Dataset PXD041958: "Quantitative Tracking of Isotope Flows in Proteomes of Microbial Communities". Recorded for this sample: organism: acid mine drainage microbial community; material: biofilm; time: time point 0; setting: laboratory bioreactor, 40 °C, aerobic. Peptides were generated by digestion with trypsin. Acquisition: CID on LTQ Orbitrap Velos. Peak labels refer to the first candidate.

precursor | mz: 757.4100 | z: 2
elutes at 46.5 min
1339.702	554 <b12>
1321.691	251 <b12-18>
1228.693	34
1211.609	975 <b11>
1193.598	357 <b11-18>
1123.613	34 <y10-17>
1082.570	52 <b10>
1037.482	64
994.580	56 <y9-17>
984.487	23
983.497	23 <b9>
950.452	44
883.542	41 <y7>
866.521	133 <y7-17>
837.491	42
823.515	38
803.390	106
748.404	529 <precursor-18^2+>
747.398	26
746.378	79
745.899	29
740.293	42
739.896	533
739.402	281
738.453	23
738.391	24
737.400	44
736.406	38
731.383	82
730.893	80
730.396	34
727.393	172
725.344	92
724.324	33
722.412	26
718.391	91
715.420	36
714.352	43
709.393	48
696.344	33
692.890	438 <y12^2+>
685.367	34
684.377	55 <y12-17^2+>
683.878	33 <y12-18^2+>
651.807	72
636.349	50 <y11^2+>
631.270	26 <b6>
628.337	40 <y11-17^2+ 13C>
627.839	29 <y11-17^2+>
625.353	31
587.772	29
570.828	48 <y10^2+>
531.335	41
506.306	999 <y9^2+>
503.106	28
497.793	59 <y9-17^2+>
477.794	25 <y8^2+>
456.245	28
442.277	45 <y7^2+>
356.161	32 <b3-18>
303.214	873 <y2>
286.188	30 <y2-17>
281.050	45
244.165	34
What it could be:
1. Q(+0.98)LMEGAPVRVEKR	secure
Molecular formula: C64H112N20O20S
Calculated mass: 1512.8082 Da
Mass error: -1.8 ppm
Explained intensity: 69%
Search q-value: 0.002